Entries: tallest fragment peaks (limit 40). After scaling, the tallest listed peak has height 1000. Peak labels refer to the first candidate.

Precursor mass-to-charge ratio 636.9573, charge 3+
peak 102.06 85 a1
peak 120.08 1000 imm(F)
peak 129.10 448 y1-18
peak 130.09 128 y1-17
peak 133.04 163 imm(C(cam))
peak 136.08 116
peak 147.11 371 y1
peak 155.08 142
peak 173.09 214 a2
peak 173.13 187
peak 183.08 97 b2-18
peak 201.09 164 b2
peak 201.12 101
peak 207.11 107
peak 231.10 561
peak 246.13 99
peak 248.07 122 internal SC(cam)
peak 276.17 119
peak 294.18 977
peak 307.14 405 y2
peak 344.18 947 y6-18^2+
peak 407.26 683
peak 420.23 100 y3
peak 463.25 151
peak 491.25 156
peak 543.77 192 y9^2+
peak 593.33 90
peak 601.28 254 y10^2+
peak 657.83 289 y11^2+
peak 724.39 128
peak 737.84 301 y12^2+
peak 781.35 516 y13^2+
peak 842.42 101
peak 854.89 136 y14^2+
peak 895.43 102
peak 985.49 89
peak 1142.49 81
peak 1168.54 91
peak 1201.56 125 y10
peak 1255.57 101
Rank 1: EAFSC(cam)IDQN(-nh3)RDGIIC(cam)K, probability 50%; else EAFSC(cam)IDQ(-nh3)NRDGIIC(cam)K, probability 20%

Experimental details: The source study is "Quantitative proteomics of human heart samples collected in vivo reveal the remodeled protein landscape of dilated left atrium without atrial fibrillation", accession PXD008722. Species sampled: Homo sapiens. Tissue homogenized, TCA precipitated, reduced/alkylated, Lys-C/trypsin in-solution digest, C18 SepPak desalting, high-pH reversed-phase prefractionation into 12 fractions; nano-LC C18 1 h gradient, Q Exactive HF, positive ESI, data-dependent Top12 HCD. Experimental condition: material: right atrium biopsy; clinical group: mitral valve regurgitation; fraction: 4. Protease used: trypsin. MS2 fragmentation method: HCD.